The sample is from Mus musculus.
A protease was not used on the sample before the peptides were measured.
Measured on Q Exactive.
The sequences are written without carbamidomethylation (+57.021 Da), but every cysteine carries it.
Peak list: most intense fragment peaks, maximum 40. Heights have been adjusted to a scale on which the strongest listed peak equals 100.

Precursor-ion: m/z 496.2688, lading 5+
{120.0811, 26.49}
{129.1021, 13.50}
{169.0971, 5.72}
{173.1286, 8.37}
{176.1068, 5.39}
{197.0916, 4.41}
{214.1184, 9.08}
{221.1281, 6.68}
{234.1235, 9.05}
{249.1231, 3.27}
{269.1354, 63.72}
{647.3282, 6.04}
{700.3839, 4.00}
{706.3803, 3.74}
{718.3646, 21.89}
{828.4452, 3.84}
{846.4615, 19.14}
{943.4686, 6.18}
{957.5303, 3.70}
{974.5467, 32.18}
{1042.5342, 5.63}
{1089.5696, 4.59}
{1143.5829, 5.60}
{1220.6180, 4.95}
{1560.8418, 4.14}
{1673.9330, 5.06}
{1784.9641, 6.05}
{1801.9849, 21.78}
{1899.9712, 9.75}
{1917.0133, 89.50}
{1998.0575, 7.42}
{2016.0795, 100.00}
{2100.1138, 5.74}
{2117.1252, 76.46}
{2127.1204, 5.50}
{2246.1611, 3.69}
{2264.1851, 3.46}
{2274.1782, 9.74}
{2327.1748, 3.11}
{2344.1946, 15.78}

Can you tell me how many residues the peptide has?
Residues: 21.

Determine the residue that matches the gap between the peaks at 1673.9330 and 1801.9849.
The residue mass of glutamine (Q) is 128.0586, which matches the gap of 128.0519.

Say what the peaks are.
m/z 120.08: F immonium
m/z 197.09: b2-17
m/z 214.12: b2
m/z 221.13: FT-28 internal
m/z 249.12: FT internal
m/z 647.33: y5
m/z 706.38: y18^3
m/z 718.36: y6
m/z 846.46: y7
m/z 957.53: y8-17
m/z 974.55: y8
m/z 1220.62: y10
m/z 1560.84: y13
m/z 1673.93: y14
m/z 1784.96: y15-17
m/z 1801.98: y15
m/z 1899.97: y16-17
m/z 1917.01: y16
m/z 1998.06: y17-18
m/z 2016.08: y17
m/z 2100.11: y18-17
m/z 2117.13: y18
m/z 2264.19: y19

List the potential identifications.
VNFTVDQIRAIMDKKANIRNM (99%)

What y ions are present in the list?
y5, y6, y7, y8, y10, y13, y14, y15, y16, y17, y18 and y19.

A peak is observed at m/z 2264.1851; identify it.
The peak at m/z 2264.1851 is y19: the last 19 residues (FTVDQIRAIMDKKANIRNM), charge 1+.

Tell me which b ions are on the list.
b2.

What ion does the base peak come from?
That peak, m/z 2016.0795, is y17: the last 17 residues (VDQIRAIMDKKANIRNM), charge 1+.